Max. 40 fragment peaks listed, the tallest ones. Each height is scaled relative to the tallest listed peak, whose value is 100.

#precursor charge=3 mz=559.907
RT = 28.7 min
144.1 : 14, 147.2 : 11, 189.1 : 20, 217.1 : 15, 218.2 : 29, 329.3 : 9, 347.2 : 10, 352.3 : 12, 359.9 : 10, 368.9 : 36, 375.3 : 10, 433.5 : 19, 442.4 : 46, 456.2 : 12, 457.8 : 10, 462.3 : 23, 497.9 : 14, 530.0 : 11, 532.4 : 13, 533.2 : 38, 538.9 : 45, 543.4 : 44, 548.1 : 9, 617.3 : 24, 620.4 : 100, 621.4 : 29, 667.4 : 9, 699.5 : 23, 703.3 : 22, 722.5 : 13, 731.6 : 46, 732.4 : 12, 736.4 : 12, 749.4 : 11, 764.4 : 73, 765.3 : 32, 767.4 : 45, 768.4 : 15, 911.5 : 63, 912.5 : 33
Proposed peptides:
- DTERDFFM[+15.9949]SADEAK, probability 0.99
Modified residues: oxidation on M8
Backbone bonds with an ion: 10 of 13
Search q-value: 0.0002
Protein match: ATP-dependent Clp protease proteolytic subunit (clpP, B8I8F5)
Position in protein: 168-181
Taxon: Ruminiclostridium cellulolyticum
Order taken from the database: D1-T2, E3-D5
Fragment ions:
147.2,y1
189.1,a2
217.1,b2
218.2,y2
347.2,y3
375.3,y7-H2O^2
456.2,b7^2
457.8,y8^2
462.3,y4
530.0,b8^2
533.2,y5
617.3,b5
620.4,y6
621.4,y6 isotope
722.5,y12-H2O^2 or b12-NH3^2
731.6,y12^2
736.4,a6
749.4,y7-H2O
764.4,b6
765.3,b6 isotope
767.4,y7
768.4,y7 isotope
911.5,b7
912.5,b7 isotope

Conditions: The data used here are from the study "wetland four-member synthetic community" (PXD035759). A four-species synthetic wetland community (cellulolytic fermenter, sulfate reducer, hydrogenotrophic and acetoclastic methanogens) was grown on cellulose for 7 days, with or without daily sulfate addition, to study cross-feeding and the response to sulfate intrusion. Sample conditions: organism: Ruminiclostridium cellulolyticum + Desulfovibrio vulgaris + Methanospirillum hungatei + Methanosaeta concilii; strain: H10 + Hildenborough + JF-1 + GP6; material: cells (quad-culture cell pellet); medium: modified VM medium with 10 g/L cellulose. Protease: trypsin. The instrument was LTQ Orbitrap Elite, and the fragmentation method was HCD. Fragments were measured at unit resolution, so match them within 0.5 m/z.